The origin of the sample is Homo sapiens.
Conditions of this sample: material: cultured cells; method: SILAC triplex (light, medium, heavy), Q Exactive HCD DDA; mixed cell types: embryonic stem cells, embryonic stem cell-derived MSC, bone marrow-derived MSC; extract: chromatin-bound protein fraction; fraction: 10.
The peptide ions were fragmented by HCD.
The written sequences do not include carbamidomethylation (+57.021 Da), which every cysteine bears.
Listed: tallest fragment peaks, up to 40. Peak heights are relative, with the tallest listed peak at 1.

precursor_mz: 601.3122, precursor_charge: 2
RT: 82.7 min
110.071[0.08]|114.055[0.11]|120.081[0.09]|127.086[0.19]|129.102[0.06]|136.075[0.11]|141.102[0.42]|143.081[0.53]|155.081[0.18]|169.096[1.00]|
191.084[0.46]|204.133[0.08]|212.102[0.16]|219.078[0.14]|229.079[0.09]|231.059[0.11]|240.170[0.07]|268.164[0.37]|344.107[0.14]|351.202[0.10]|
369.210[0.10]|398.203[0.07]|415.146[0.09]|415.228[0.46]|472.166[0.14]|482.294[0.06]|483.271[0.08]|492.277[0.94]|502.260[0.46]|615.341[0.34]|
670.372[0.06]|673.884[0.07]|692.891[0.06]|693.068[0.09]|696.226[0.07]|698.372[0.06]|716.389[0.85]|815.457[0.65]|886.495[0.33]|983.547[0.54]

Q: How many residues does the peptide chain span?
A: Number of residues: 12.

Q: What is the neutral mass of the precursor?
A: Result 1200.610 Da; calc: (m/z − 1.00728) × 2.

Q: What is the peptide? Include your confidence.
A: SMPAVTLSPNGK [99%]

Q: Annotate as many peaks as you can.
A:
129.102 → y1-H2O
141.102 → int PA-CO
169.096 → int PA
191.084 → a2
204.133 → y2
212.102 → int PN
219.078 → b2
268.164 → int PAV
369.210 → int PAVT
398.203 → y4-NH3
415.228 → y4
482.294 → int PAVTL
483.271 → y10-H2O++
492.277 → y10++
502.260 → y5
615.341 → y6
716.389 → y7
815.457 → y8
886.495 → y9
983.547 → y10

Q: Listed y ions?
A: y2, y4, y5, y6, y7, y8, y9 and y10.